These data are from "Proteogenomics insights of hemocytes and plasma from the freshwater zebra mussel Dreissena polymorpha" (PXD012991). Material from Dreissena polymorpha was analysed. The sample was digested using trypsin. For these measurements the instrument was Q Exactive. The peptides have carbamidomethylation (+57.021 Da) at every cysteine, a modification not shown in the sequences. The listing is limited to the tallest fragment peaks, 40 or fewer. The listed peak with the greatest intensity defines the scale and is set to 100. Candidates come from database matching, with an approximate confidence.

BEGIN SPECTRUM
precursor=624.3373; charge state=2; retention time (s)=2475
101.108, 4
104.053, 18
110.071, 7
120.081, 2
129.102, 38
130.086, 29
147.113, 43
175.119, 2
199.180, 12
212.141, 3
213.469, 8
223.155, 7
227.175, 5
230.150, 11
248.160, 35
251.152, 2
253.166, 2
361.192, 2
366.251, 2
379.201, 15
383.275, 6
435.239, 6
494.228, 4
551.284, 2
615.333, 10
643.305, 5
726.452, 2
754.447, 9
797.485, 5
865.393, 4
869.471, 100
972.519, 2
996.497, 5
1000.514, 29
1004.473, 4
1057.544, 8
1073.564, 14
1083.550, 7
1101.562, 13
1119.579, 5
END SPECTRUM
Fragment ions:
147.113: y1 +K
248.160: y2 +T
379.201: y3 +M
494.228: y4 +D
865.393: y7 +LEE
227.175: b2 +LI
383.275: b3 +R
754.447: b6 +LEE
869.471: b7 +D
435.239: b7²⁺
1000.514: b8 +M
1101.562: b9 +T
551.284: b9²⁺
129.102: y1-H2O
130.086: y1-NH3
230.150: y2-H2O
361.192: y3-H2O
1004.473: y8-NH3
366.251: b3-NH3
1083.550: b9-H2O
199.180: a2
726.452: a6
972.519: a8
1073.564: a9
615.333: precursor-H2O²⁺
101.108: Imm-K
104.053: Imm-M
Best hit: LIRLEEDMTK
Match confidence: 0.99
Not ruled out: none
Modified residues: none; Monoisotopic mass: 1246.6591 Da; Mass error: +0.7 ppm; Bonds covered: 6 of 9; Protein: Protein disulfide-isomerase (DPMN_032325, A0A9D4M3R1); Measured neutral mass: 1246.660 Da; Residues whose order the peaks leave open: L4-E6